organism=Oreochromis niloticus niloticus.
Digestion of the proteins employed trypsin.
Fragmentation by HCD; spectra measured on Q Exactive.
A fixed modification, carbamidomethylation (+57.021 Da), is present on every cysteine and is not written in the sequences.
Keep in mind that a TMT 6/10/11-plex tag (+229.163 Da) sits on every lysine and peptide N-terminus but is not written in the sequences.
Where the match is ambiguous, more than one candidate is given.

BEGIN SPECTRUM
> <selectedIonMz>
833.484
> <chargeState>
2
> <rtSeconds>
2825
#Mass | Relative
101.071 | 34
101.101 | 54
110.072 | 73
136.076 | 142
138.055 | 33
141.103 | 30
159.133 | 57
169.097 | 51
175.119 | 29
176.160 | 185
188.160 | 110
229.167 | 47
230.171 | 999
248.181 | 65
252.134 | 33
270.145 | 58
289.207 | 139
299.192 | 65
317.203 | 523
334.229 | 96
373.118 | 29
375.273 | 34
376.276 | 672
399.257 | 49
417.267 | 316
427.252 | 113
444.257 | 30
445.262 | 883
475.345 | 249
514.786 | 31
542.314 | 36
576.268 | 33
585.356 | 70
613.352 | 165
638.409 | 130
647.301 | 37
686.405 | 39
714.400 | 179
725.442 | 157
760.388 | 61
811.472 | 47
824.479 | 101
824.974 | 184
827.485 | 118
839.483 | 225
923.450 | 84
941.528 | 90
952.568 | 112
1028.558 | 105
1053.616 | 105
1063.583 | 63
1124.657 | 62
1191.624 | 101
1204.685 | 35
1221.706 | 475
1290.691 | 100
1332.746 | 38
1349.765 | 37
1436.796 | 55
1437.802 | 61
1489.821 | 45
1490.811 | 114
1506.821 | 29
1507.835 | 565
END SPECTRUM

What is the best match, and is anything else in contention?
SQPATLNSYVK - 0.99

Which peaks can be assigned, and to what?
101.071  Q immonium
136.076  Y immonium
141.103  internal PA-CO
169.097  internal PA
230.171  intact tag
252.134  internal PAT-H2O
270.145  internal PAT
289.207  a1
317.203  b1
376.276  y1
417.267  a2
427.252  b2-H2O
445.262  b2
475.345  y2
542.314  b3
585.356  a4
613.352  b4
638.409  y3
686.405  a5
714.400  b5
725.442  y4
824.479  parent-H2O 2+
824.974  parent-NH3 2+
827.485  b6
839.483  y5
941.528  b7
952.568  y6
1028.558  b8
1053.616  y7
1124.657  y8
1191.624  b9
1204.685  y9-NH3
1221.706  y9
1290.691  b10
1332.746  y10-NH3
1349.765  y10